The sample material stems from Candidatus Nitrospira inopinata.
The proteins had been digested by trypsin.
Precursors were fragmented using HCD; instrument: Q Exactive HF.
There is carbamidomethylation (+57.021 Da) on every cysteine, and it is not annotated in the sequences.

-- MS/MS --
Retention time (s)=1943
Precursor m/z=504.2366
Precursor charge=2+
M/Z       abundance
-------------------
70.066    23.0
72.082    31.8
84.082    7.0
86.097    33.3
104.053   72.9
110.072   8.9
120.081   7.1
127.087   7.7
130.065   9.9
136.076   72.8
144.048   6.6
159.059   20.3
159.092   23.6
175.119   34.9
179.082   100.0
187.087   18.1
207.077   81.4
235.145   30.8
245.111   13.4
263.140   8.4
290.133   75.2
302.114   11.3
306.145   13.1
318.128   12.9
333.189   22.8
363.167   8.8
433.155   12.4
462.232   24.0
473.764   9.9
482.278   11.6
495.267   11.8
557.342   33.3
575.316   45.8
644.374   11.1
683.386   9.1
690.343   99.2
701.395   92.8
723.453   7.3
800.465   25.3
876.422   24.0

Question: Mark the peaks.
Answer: y6 at 690.343, a2 at 290.133, imm M at 104.053, y5 at 575.316, y1 at 175.119, imm L/I at 86.097, y7 at 876.422, y4 at 462.232, imm W at 159.092, y3 at 333.189, b2 at 318.128, b3 at 433.155, internal WD at 302.114

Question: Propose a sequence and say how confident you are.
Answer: MWDIETGR
Estimated confidence: near certain, 99%

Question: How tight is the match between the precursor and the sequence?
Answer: Since the calculated m/z is 504.2344, the error works out to +4.4 ppm.